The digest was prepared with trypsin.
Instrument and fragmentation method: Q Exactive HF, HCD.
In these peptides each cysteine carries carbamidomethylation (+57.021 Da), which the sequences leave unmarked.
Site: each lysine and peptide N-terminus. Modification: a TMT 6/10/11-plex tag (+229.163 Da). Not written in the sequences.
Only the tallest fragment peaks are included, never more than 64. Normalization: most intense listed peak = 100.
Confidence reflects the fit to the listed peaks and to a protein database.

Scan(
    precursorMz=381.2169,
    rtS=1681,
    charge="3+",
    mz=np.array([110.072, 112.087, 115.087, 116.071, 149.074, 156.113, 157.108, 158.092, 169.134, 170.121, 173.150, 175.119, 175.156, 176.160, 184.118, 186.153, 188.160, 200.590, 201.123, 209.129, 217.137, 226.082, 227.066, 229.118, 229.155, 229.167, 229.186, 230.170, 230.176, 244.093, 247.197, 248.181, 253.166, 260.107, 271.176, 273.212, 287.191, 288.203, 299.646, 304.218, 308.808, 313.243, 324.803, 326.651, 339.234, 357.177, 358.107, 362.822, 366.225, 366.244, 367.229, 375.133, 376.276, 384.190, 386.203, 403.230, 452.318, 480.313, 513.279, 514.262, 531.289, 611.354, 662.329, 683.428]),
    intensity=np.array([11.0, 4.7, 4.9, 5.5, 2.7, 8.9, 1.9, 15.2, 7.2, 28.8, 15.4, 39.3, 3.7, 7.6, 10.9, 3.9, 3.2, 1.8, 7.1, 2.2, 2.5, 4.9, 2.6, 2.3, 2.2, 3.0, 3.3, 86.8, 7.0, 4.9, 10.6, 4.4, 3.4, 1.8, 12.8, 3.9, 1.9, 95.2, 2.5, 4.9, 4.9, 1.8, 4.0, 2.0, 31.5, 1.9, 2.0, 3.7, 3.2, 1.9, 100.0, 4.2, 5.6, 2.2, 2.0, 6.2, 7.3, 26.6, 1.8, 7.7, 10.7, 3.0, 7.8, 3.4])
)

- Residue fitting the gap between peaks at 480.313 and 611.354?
  The spacing of 131.041 matches methionine (M), whose residue mass is 131.040.

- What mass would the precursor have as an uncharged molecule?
  (m/z − 1.00728) × 3 = 1140.629 Da.

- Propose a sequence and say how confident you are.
  HLMQDLR
ID confidence: secure

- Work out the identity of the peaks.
  y1	175.119
y2	288.203
y3	403.230
y4	531.289
y5	662.329
b1	367.229
b1++	184.118
b2	480.313
b3	611.354
y1-H2O	157.108
y1-NH3	158.092
y2-NH3	271.176
y3-NH3	386.203
y4-H2O	513.279
y4-NH3	514.262
a1	339.234
a2	452.318
internal DL-CO	201.123
internal DL	229.118
internal QD	244.093
internal MQ	260.107
internal QDL	357.177
internal MQD	375.133
immonium H	110.072
immonium R-NH3	112.087
tag ion	230.170